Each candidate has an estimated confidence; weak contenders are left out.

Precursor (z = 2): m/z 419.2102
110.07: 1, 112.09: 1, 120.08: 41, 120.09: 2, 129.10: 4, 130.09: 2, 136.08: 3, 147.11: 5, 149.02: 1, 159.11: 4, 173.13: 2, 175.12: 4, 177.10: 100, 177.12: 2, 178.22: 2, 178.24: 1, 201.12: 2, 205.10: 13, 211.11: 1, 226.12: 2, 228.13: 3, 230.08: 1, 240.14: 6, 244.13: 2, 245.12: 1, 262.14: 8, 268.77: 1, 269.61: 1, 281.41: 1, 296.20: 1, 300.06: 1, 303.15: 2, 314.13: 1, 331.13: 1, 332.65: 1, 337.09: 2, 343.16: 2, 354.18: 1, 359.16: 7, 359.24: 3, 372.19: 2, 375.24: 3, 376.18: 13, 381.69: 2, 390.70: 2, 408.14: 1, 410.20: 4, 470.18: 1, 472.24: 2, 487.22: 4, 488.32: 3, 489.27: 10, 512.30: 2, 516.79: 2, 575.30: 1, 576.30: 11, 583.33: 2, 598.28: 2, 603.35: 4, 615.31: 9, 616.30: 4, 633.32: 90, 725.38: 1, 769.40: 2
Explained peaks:
177.10,a2
633.32,y6
120.08,imm(F)
205.10,b2
376.18,y3
576.30,y5
489.27,y4
615.31,y6-H2O
262.14,y2
359.16,y3-NH3
147.11,y1
129.10,y1-H2O
616.30,y6-NH3
410.20,prec-H2O²⁺
228.13,int(LN)
472.24,y4-NH3
343.16,int(LND)
201.12,int(SL)
372.19,int(GSLN)
130.09,y1-NH3
390.70,y7²⁺
381.69,y7-H2O²⁺
244.13,y2-H2O
173.13,int(SL-CO)
230.08,int(ND)
Sequence: GFGSLNDK
Est. probability: 99%
Chemical formula: C36H56N10O13
Monoisotopic mass: 836.4028 Da
Intensity explained: 81%
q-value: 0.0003
Species: Mus musculus
Neutral mass: 836.406 Da

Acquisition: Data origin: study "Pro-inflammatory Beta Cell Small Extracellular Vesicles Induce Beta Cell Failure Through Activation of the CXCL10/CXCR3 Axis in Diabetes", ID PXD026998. The sample was prepared from Mus musculus. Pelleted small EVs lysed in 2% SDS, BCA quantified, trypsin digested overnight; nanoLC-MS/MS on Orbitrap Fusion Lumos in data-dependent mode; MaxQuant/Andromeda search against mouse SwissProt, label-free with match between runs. Sample details: strain: MIN6; material: small extracellular vesicles from beta cells; treatment: pro-inflammatory cytokines. enzyme=trypsin. Instrument and fragmentation method: Orbitrap Fusion Lumos, HCD.